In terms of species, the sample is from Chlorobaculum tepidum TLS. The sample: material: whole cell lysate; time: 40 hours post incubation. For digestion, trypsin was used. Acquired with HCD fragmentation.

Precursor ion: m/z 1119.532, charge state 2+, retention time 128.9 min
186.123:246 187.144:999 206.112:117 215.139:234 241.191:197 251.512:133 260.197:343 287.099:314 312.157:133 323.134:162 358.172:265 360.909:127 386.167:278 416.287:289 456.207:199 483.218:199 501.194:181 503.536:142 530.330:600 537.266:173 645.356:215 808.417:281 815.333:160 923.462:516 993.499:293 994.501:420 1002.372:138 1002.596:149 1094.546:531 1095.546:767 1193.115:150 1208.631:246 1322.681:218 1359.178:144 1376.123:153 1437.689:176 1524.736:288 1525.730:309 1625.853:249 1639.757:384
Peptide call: TIGDNVDSDNITANYDNGVLK
Reliability: good, 90%
Competing matches: nothing close
Modified residues: none | Formula: C93H148N26O38 | Share of listed intensity explained: 41% | Backbone bonds with an ion: 8 of 20 | Species: Chlorobaculum tepidum | Specificity: one end was not made by the enzyme | Stretches of unproven order: T1-I2, G3-I11, A13-N14, G18-V19, L20-K21
Identified fragments: 187.144 -> a2 | 215.139 -> b2 | 260.197 -> y2 | 287.099 -> int. GDN | 386.167 -> int. GDNV | 416.287 -> y4 | 483.218 -> b5-H2O | 530.330 -> y5 | 645.356 -> y6 | 808.417 -> y7 | 993.499 -> y9 | 1094.546 -> y10